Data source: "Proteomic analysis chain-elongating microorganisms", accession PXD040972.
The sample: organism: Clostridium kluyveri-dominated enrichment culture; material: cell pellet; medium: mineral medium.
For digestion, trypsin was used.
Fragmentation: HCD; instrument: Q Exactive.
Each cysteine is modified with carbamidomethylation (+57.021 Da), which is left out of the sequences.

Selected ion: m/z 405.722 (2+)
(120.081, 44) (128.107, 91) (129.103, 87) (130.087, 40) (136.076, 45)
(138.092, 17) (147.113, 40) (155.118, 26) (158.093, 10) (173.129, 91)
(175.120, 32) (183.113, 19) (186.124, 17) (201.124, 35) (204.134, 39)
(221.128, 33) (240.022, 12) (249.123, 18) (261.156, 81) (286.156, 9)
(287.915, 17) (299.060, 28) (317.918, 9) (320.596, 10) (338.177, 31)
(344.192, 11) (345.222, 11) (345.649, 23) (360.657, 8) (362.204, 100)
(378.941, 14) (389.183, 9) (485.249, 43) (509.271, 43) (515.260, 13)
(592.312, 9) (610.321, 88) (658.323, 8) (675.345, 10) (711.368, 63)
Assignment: VTTFTGGK, probability 0.99
Mods: none; Calculated monoisotopic mass: 809.4283 Da; Neutral mass: 809.429 Da
Marked peaks:
120.08,Imm-F
129.10,y1-H2O
130.09,y1-NH3
147.11,y1
173.13,a2
183.11,b2-H2O
186.12,y2-H2O
201.12,b2
204.13,y2
221.13,int. TF-CO
249.12,int. TF
261.16,y3
344.19,y4-H2O
362.20,y4
509.27,y5
592.31,y6-H2O
610.32,y6
711.37,y7